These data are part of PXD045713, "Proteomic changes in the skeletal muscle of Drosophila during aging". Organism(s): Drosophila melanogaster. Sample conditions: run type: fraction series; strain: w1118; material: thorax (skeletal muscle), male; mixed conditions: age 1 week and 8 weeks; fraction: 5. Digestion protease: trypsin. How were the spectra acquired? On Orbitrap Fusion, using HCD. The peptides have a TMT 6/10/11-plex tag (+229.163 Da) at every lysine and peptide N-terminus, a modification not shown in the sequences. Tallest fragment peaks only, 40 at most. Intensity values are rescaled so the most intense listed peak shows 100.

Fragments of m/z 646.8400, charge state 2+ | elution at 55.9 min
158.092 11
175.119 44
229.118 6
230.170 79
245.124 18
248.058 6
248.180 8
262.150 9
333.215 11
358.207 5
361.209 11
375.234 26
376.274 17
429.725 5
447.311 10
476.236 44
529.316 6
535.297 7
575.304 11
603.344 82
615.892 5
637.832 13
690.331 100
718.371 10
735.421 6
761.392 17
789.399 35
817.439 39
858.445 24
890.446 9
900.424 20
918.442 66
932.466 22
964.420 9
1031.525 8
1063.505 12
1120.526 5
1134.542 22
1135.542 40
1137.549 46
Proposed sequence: MDVDVEISR
ID confidence: 0.99
Alternative assignments: -
Chemical formula: C51[13C]4H94N13[15N]O19S; Theoretical neutral mass: 1291.6645 Da; Bond coverage: 8 of 8; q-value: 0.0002; Protein's organism: Drosophila melanogaster; Neutral mass: 1291.665 Da
Fragment matches: 158.092: y1-NH3+; 175.119: y1+; 229.118: int. VE; 230.170: cleaved tag; 245.124: y2-NH3+; 262.150: y2+; 333.215: a1+; 358.207: y3-NH3+; 361.209: b1+; 375.234: y3+; 476.236: b2+; 575.304: b3+; 603.344: y5+; 637.832: prec-H2O++; 690.331: b4+; 718.371: y6+; 789.399: b5+; 817.439: y7+; 890.446: a6+; 900.424: b6-H2O+; 918.442: b6+; 932.466: y8+; 1031.525: b7+